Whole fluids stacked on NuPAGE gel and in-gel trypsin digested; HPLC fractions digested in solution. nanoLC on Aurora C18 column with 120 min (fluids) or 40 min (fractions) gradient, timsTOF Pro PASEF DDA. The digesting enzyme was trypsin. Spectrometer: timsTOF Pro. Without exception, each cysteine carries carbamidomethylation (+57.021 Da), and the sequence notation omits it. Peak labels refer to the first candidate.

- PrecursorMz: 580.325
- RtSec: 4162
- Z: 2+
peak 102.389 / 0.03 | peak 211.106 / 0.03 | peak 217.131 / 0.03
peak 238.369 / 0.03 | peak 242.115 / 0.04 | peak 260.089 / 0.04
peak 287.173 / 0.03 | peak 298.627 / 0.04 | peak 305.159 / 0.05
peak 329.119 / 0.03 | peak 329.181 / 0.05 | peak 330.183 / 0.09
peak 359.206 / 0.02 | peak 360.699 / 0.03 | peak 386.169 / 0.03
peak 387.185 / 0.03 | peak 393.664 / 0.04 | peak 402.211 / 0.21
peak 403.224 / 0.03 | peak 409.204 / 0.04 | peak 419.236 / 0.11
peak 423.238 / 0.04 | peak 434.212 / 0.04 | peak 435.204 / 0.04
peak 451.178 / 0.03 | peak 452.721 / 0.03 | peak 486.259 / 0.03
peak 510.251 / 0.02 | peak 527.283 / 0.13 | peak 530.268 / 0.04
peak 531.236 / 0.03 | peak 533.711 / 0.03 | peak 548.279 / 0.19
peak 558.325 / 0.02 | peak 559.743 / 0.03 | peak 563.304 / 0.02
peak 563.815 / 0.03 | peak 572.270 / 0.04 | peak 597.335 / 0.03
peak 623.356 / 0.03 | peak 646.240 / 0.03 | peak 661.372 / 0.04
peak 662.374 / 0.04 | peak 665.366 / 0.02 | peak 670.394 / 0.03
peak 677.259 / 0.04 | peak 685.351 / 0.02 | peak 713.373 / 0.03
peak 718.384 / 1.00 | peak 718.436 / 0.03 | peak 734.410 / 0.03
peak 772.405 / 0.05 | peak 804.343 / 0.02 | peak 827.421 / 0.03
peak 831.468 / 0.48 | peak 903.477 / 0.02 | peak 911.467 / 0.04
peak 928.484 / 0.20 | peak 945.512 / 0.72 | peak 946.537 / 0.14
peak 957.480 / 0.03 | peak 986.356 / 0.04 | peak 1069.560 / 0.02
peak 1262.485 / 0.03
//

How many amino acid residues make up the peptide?
10 residues long.

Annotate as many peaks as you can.
y3	419.24
y4	548.28
y6	718.38
y7	831.47
y8	945.51
b3	329.18
y2-NH3	305.16
y3-NH3	402.21
y4-H2O	530.27
y8-NH3	928.48

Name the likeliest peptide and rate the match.
TINLGLEPFR
How sure: high, 99%

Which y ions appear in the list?
y3, y4, y6, y7 and y8.

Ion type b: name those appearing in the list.
b3.

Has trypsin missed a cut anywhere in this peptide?
Count: 0.